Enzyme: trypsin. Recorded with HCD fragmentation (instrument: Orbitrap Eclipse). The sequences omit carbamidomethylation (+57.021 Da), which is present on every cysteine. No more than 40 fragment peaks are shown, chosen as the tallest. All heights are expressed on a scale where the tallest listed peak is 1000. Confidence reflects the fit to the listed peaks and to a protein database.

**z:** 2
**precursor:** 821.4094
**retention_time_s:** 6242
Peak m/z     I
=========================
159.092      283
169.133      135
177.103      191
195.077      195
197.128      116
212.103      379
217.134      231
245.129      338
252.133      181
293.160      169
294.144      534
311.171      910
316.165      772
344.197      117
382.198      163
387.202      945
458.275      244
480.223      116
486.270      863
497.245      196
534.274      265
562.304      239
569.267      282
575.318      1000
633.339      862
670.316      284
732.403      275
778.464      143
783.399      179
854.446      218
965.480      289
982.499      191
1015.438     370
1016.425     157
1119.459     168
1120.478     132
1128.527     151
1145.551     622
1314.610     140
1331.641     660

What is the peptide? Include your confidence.
NPVWYQALTHGLNE (90%)

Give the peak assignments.
y5 569.267
y6 670.316
y7 783.399
y8 854.446
y9 982.499
y10 1145.551
y11 1331.641
b2 212.103
b3 311.171
b4 497.245
y9-17 965.480
y10-17 1128.527
y11-17 1314.610
b2-17 195.077
b3-18 293.160
b3-17 294.144
b4-17 480.223
internal-PV-28 169.133
internal-PV 197.128
imm. W 159.092

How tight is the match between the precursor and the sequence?
We calculate m/z 821.4046, so the error is +5.8 ppm.

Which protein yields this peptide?
Importin-7 (Ipo7, G3I7Z8), residues 973 to 986; it is shared, with other genes numbering 1.